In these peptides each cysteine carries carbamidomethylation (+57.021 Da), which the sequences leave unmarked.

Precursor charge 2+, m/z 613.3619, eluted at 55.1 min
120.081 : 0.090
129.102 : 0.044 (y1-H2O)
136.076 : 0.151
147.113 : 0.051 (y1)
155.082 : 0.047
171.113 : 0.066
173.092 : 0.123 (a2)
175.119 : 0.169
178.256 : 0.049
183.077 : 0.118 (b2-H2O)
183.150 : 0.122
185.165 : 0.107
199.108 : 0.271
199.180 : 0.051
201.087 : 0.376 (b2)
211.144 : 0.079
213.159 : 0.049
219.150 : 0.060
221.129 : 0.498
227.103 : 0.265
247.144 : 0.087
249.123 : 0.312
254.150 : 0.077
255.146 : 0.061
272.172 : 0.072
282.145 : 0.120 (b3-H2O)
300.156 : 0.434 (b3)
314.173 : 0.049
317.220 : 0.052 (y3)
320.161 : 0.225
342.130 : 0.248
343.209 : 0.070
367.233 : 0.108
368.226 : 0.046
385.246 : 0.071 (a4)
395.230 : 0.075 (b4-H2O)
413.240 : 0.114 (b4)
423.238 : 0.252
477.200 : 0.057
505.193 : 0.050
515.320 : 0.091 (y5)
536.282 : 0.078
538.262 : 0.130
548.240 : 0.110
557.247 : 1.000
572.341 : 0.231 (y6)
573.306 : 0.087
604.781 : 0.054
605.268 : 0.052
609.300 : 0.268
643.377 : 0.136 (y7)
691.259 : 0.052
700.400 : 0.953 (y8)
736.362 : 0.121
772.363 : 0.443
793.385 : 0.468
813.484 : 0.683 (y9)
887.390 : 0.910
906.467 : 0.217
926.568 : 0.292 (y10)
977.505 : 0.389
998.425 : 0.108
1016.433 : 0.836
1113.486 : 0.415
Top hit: EAVILGAGPTGLK
P(correct): 99%
Calculated monoisotopic mass: 1224.7078 Da | Mass error: +1.2 ppm | Intensity explained: 29% | Bond coverage: 9 of 12
Another precursor seems to contribute: IPEDYADTFR [z=2] - 175.119 -> y1; 211.144 -> b2; 423.238 -> y3; 538.262 -> y4; 609.300 -> y5; 772.363 -> y6; 887.390 -> y7; 1016.433 -> y8; 1113.486 -> y9

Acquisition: The origin of the sample is Moorella thermoacetica ATCC 39073. Experimental condition: strain: ATCC 39073. Proteins were subjected to digestion with trypsin. Instrument and fragmentation method: Orbitrap Fusion Lumos, HCD.